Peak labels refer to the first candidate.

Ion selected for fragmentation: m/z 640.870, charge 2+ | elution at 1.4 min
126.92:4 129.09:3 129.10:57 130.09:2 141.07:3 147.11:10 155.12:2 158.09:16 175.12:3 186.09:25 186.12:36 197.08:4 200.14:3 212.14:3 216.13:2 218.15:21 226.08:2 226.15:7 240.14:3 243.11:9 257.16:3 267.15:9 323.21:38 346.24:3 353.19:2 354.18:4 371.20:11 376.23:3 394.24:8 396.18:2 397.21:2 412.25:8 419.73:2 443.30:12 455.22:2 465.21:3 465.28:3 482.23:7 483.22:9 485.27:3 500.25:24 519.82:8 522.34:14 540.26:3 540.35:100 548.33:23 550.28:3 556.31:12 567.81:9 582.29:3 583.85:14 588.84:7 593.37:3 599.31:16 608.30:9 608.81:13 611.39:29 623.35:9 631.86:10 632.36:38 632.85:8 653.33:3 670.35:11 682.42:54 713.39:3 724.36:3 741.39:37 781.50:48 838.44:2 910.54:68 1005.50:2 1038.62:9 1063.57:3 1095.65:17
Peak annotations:
y1-H2O 129.10
y1-NH3 130.09
y1 147.11
a2 158.09
b2 186.09
int GK 186.12
y2-H2O 200.14
y2 218.15
b3-NH3 226.08
int PK 226.15
int AAP 240.14
b3 243.11
int AGK 257.16
int PPK 323.21
y3 346.24
b4-H2O 353.19
b4-NH3 354.18
b4 371.20
int APPK 394.24
b9++ 419.73
y4 443.30
b5-H2O 482.23
b5-NH3 483.22
b5 500.25
y10++ 519.82
y5 540.35
y11++ 548.33
b12++ 567.81
b6-NH3 582.29
y12++ 583.85
b6 599.31
y6 611.39
precursor-H2O++ 631.86
precursor-NH3++ 632.36
b7-NH3 653.33
b7 670.35
y7 682.42
a8 713.39
b8-NH3 724.36
b8 741.39
y8 781.50
b9 838.44
y9 910.54
y10 1038.62
b11 1063.57
y11 1095.65
Best match: NAGKEVAAPPKAK
P(correct): 0.99
Chemical formula: C56H97N17O17; Calculated monoisotopic mass: 1279.7248 Da; Intensity explained: 85%; Backbone bonds with an ion: 12 of 12; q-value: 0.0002; Order not shown by the fragments: none

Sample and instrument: The digest was prepared with trypsin. MS2 fragmentation method: HCD.